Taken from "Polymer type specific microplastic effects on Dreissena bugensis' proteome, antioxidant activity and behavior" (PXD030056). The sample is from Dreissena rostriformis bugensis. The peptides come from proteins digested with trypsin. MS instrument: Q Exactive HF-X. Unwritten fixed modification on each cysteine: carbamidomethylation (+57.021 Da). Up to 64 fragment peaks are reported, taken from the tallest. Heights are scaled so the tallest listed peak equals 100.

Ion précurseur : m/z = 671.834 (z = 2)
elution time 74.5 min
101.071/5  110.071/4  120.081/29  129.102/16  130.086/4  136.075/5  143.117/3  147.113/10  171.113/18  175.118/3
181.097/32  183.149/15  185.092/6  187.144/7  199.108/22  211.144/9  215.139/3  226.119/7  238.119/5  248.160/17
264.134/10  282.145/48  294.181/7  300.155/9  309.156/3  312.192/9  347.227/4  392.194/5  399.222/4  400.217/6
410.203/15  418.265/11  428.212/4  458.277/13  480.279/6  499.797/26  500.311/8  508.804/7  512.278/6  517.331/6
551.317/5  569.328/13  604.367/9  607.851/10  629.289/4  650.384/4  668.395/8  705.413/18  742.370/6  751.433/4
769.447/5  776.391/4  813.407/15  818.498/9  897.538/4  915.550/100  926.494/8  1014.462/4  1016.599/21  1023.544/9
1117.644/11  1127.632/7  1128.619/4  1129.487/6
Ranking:
* GDFPIALEHDTK - 0.99
Modifications: none
Share of listed intensity explained: 18%
Bond coverage: 7 of 11
Protein: Uncharacterized protein (DPMN_046564, A0A9D4D832)
Residues: 67-78
Stretches of unproven order: G1-F3, E8-D10
Peaks accounted for: 110.07 is imm(H); 120.08 is imm(F); 129.10 is y1-H2O; 130.09 is y1-NH3; 147.11 is y1; 248.16 is y2; 512.28 is y9++; 629.29 is y5; 742.37 is y6; 813.41 is y7; 926.49 is y8; 1023.54 is y9